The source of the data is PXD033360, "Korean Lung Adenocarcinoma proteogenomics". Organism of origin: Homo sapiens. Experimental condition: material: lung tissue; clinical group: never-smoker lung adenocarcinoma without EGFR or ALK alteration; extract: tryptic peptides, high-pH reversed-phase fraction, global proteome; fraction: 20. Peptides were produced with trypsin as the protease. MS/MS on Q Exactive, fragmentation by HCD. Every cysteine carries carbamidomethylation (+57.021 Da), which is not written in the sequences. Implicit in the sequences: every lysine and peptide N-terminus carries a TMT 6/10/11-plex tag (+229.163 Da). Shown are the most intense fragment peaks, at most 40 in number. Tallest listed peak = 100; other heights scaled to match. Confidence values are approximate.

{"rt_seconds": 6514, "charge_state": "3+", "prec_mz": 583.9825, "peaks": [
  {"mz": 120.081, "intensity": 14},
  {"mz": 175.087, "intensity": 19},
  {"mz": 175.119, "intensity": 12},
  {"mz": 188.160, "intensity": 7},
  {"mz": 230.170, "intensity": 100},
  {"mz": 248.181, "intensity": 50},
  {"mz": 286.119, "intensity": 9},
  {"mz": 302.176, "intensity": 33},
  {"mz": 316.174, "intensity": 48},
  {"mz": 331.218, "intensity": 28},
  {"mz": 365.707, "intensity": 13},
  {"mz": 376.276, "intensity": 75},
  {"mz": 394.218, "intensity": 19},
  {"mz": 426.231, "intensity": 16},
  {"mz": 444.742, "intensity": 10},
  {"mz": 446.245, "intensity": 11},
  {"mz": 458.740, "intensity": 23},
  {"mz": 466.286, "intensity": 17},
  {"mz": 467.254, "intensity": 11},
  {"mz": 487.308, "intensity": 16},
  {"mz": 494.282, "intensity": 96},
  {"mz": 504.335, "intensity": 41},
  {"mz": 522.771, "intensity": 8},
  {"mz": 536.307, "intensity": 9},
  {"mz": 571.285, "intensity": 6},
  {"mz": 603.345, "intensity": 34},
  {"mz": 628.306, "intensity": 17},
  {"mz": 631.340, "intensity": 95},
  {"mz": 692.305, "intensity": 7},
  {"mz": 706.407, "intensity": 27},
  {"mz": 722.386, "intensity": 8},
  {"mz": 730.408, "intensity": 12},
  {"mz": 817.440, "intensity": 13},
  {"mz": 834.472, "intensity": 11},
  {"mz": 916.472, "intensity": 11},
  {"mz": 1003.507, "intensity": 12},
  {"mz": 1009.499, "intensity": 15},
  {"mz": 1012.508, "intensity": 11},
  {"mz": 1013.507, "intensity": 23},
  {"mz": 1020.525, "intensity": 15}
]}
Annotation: 230.17 intact tag; 316.17 b3++; 331.22 b1; 365.71 b4++; 376.28 y1; 394.22 b5++; 458.74 b6++; 466.29 a2; 487.31 y2-NH3; 494.28 b2; 504.34 y2; 522.77 b7++; 603.35 a3; 631.34 b3; 706.41 y3; 730.41 b4; 817.44 y4-NH3; 834.47 y4; 916.47 b6; 1003.51 y6-NH3; 1020.53 y6
First choice: TYHVGEQW[+15.9949]QK
P(correct): 0.90
Molecular formula: C74[13C]8H122N18[15N]2O22; Precursor mass error: +0.3 ppm; Intensity explained: 71%; Protein: Fibronectin (FN1, P02751); Residues: 2392-2401; Organism: Homo sapiens